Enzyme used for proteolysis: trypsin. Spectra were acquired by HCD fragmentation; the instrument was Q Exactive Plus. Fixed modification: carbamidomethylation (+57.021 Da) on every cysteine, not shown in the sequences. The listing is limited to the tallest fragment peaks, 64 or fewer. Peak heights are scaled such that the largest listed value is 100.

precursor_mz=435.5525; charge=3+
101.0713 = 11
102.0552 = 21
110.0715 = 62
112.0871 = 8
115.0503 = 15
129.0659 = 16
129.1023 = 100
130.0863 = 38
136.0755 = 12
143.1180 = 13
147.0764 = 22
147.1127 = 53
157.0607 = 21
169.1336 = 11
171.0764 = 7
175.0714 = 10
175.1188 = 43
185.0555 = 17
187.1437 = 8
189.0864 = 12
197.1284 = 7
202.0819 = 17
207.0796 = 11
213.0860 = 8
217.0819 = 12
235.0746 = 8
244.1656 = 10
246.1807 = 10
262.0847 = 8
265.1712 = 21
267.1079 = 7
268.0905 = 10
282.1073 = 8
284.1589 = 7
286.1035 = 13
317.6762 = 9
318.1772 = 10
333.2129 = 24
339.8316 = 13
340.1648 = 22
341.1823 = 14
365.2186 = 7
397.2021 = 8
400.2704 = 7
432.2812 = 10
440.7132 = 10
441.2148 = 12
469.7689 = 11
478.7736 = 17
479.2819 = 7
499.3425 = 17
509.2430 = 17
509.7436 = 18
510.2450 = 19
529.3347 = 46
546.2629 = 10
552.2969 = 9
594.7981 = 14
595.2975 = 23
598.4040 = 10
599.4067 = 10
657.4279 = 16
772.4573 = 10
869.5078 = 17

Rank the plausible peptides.
1) SNM[+15.9949]SPDKPVSVK: 90%

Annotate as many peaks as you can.
ion	m/z
y1-H2O	129.1023
y1	147.1127
y5	529.3347
y1-NH3	130.0863
y3	333.2129
y5^2	265.1712
y8	869.5078
y9^2	478.7736
b2	202.0819
b2-NH3	185.0555
y6	657.4279
int. PDK	341.1823
y9-H2O^2	469.7689
y2	246.1807
y4	432.2812
y7	772.4573
y10^2	552.2969
int. PVS	284.1589

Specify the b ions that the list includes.
b2.

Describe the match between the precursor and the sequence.
Calculated m/z 435.5553 implies an error of -6.5 ppm.

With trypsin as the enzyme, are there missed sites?
No.

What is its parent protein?
Isoform 3 of Sodium bicarbonate cotransporter 3 (SLC4A7, Q9Y6M7-3), residues 1007 to 1018; the same sequence is also encoded elsewhere (other genes: 3).